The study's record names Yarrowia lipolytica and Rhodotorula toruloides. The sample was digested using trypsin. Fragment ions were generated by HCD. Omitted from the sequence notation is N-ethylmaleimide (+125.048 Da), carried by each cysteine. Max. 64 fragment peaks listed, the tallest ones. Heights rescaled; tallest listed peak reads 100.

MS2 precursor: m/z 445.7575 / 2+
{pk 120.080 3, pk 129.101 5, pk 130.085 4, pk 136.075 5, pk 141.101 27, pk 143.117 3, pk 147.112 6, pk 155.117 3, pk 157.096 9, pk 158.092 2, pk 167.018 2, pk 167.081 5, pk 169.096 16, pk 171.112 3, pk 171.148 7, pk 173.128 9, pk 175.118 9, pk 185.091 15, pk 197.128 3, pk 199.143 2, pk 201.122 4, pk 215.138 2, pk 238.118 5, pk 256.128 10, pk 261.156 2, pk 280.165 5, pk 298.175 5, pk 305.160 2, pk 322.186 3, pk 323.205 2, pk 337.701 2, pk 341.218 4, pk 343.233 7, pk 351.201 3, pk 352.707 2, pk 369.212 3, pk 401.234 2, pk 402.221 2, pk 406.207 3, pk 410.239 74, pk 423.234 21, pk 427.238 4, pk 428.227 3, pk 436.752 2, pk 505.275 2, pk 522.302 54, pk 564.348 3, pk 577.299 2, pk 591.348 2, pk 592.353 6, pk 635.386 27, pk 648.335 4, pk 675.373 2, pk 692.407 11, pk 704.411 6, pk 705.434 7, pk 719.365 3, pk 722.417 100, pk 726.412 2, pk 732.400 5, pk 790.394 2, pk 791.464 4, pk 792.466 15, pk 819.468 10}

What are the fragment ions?
175.118,y1 +R
322.186,y2 +F
423.234,y3 +T
522.302,y4 +V
635.386,y5 +I
722.417,y6 +S
819.468,y7 +P
410.239,y7 2+
169.096,b2 +AP
256.128,b3 +S
369.212,b4 +I
158.092,y1-NH3
305.160,y2-NH3
406.207,y3-NH3
505.275,y4-NH3
704.411,y6-H2O
352.707,y6-H2O 2+
401.234,y7-H2O 2+
238.118,b3-H2O
351.201,b4-H2O
141.101,a2
341.218,a4
436.752,precursor-H2O 2+
157.096,int PS-CO
167.081,int PS-H2O
173.128,int SI-CO
185.091,int PS
201.122,int SI
280.165,int PSI-H2O
298.175,int PSI
120.080,imm(F)

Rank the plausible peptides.
APSIVTFR
Confidence: almost certain, 99%

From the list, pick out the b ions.
b2, b3 and b4.

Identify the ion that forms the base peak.
m/z 722.417: y6, the last 6 residues (SIVTFR), charge 1+.